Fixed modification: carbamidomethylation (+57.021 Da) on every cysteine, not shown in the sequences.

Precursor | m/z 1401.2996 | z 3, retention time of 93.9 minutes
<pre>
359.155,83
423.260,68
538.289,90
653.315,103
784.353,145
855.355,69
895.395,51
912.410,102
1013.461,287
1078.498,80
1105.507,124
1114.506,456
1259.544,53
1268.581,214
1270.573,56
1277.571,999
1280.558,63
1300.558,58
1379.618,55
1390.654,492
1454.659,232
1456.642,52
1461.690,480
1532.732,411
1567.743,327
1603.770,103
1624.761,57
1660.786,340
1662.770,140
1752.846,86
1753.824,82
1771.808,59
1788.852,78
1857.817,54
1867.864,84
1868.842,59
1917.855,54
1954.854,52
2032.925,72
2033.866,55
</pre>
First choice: TSSTLSYDIHYWIGQDSSQDEQGAAAIYTTQMDDYLK - firm, 99%
Modifications: none
Molecular formula: C183H269N45O67S
Precursor mass error: +0.6 ppm
Explained intensity: 85%
Cleavages seen: 21 of 36
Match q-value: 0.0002
Protein: Villin-1 (Vil1, Q62468)
Position in protein: 54-90
Protein's organism: Mus musculus
Precursor neutral mass: 4200.877 Da
Fragment assignments: 359.16 -> b4-H2O | 423.26 -> y3 | 538.29 -> y4 | 653.32 -> y5 | 784.35 -> y6 | 895.40 -> y7-NH3 | 912.41 -> y7 | 1013.46 -> y8 | 1105.51 -> b10 | 1114.51 -> y9 | 1268.58 -> b11 | 1277.57 -> y10 | 1280.56 -> y23-H2O(2+) | 1390.65 -> y11 | 1454.66 -> b12 | 1461.69 -> y12 | 1532.73 -> y13 | 1567.74 -> b13 | 1603.77 -> y14 | 1624.76 -> b14 | 1660.79 -> y15 | 1771.81 -> y16-NH3 | 1788.85 -> y16 | 1867.86 -> b16 | 2032.93 -> y18

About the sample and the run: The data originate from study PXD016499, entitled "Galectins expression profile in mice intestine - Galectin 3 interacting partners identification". The sample originates from Mus musculus. enzyme=trypsin. Peptide fragmentation: HCD.